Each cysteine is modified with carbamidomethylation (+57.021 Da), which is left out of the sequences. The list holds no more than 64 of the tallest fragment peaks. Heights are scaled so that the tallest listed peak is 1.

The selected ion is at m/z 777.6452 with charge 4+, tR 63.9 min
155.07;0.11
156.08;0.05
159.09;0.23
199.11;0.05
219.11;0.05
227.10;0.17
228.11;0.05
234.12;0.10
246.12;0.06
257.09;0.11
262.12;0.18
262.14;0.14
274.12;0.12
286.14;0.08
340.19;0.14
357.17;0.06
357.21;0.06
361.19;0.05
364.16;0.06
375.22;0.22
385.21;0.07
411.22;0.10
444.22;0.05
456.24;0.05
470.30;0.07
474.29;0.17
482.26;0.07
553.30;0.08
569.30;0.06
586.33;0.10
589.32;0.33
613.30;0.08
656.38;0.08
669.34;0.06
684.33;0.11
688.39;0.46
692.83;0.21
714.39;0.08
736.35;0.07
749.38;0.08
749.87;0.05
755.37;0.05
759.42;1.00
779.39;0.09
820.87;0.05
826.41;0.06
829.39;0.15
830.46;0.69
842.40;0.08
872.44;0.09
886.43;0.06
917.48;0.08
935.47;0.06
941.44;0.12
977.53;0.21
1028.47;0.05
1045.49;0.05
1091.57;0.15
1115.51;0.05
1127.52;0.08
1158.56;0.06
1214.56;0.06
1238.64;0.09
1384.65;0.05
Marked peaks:
262.14 → y2
375.22 → y3
474.29 → y4
589.32 → y5
688.39 → y6
759.42 → y7
830.46 → y8
977.53 → y9
1091.57 → y10
1238.64 → y11
274.12 → b2
684.33 → b6
755.37 → b7
826.41 → b8
1214.56 → b11
829.39 → b14(2+)
935.47 → b16(2+)
357.21 → y3-H2O
820.87 → b14-NH3(2+)
246.12 → a2
199.11 → PE-CO internal
219.11 → FA internal
227.10 → PE internal
234.12 → FN-CO internal
262.12 → FN internal
286.14 → AVD internal
340.19 → PEL internal
357.17 → AAVD internal
361.19 → VFN internal
385.21 → ELAA internal
411.22 → PELA internal
444.22 → WKE internal
470.30 → KEIV internal
482.26 → PELAA internal
553.30 → PELAAA internal
159.09 → immonium W
Interpretation: WSPELAAACEVWKEIVFNFAAVDVLDK
Match confidence: almost certain, 99%
Mods: only the fixed ones; Molecular formula: C145H215N33O41S; Theoretical neutral mass: 3106.5474 Da; Explained intensity: 73%; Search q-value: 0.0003; From protein: Ribulose bisphosphate carboxylase large chain (rbcL, Q3C1J4); Position in protein: 451-477; Measured neutral mass: 3106.552 Da

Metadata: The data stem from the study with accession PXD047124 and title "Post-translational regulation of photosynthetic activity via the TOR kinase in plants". The biological material was derived from Nicotiana benthamiana. Experimental condition: material: leaf; treatment: vehicle (DMSO). Enzymatic digestion was performed using trypsin. Fragmentation: HCD; instrument: Q Exactive.